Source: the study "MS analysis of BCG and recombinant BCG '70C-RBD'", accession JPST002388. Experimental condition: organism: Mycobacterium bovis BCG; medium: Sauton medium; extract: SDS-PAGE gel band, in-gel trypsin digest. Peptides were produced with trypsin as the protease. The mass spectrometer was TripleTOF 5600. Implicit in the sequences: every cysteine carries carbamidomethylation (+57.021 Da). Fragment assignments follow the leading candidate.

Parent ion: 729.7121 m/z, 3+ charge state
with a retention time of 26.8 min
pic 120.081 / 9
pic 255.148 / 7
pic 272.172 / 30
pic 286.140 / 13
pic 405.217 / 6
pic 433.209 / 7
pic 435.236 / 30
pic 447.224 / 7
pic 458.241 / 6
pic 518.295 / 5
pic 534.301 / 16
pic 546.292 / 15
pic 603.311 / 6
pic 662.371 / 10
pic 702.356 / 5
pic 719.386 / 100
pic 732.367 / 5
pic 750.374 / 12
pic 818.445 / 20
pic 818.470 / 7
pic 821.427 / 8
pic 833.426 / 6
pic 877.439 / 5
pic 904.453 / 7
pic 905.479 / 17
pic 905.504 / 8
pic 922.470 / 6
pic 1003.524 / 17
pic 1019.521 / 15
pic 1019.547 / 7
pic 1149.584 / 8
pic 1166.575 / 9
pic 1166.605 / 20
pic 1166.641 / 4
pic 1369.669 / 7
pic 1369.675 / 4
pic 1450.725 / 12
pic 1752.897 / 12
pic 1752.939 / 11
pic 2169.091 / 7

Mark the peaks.
272.172 y2 +PR; 435.236 y3 +Y; 534.301 y4 +V; 662.371 y5 +Q; 719.386 y6 +G; 818.445 y7 +V; 905.479 y8 +S; 1019.521 y9 +N; 1166.605 y10 +F; 286.140 b3 +VAD; 433.209 b4 +F; 546.292 b5 +L; 603.311 b6 +G; 750.374 b7 +F; 821.427 b8 +A; 922.470 b9 +T; 1369.675 b13; 1752.897 b17; 255.148 y2-NH3; 702.356 y6-NH3; 1149.584 y10-NH3; 732.367 b7-H2O; 904.453 b9-H2O; 1003.524 b10-H2O; 1450.725 b14-H2O; 405.217 a4; 518.295 a5; 447.224 int. ADFL; 120.081 Imm-F

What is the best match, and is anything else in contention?
- VADFLGFATVFNSVGQVYPR, 0.99

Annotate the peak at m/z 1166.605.
You are looking at y10 at m/z 1166.605, which corresponds to the last 10 residues (FNSVGQVYPR), charge 1+.

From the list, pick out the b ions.
b3, b4, b5, b6, b7, b8, b9, b13 and b17.

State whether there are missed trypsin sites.
None present.